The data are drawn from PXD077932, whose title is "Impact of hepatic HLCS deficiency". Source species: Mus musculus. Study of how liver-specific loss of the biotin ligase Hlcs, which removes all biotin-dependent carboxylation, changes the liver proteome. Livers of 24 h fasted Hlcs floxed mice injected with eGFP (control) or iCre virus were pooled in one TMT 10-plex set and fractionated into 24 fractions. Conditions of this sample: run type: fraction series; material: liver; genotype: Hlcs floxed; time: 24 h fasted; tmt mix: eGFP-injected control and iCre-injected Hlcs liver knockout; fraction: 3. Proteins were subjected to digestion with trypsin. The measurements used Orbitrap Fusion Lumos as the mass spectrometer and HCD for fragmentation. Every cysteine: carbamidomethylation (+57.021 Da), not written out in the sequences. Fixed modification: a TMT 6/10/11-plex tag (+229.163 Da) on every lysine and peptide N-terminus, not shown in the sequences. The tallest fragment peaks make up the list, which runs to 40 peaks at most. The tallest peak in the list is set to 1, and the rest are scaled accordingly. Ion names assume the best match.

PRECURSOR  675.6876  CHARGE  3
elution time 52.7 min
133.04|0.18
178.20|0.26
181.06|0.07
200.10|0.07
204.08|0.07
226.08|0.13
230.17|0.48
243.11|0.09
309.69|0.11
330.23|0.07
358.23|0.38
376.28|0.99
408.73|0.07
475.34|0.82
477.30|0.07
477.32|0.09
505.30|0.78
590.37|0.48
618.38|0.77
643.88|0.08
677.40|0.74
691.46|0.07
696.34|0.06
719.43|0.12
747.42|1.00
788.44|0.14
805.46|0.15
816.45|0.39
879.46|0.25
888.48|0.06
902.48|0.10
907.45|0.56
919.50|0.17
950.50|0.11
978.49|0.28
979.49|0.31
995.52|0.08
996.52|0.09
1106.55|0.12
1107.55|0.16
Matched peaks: imm. C(cam) (133.04), int(AQ) (200.10), intact tag (230.17), int(QN) (243.11), a1 (330.23), b1 (358.23), y1 (376.28), y2 (475.34), a2 (477.30), b2 (505.30), y3 (590.37), b3 (618.38), y4 (677.40), a4 (719.43), b4 (747.42), y5-17 (788.44), y5 (805.46), a5 (879.46), y6-17 (902.48), b5 (907.45), y6 (919.50), a6 (950.50), b6 (978.49), b6+i (979.49), b7 (1106.55), b7+i (1107.55)
Assignment: QFLECAQNQSDVK (0.99)
PTMs: only the fixed ones; Formula: C81[13C]8H143N21[15N]2O28S; Theoretical neutral mass: 2024.0403 Da; Explained intensity: 85%; Cleavages seen: 12 of 12; Residues whose order the peaks leave open: none